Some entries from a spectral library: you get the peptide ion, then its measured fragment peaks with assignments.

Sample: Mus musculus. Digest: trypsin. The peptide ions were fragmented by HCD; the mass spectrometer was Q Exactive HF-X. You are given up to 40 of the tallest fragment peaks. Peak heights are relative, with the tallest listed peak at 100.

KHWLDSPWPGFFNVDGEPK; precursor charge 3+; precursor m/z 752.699
1206.578 100% "y11"
1050.516 67% "b8"
603.794 66% "y11^2"
244.166 58% "y2"
1109.528 57% "y10"
905.436 48% "y8"
758.369 44% "y7"
1044.542 38%
155.082 31% "internal-PG"
963.415 29%
767.383 27% "b6"
545.258 26% "y5"
159.092 25% "imm(W)"
430.231 25% "y4"
284.139 22% "internal-PW"
807.920 22%
187.144 21%
807.668 20%
302.151 20% "internal-PGF"
777.357 19%
231.124 18%
662.339 18% "b5-18"
1022.531 17%
1032.494 17%
1044.828 16%
1053.498 16%
749.377 15% "b6-18"
783.660 15%
1044.200 15%
217.136 14%
169.133 14%
644.325 14% "y6"
864.424 13%
215.138 13%
680.344 13%
452.237 13% "b3"
908.433 13%
432.721 13% "b7^2"
546.244 12%
511.763 12%
Assignment confidence: very high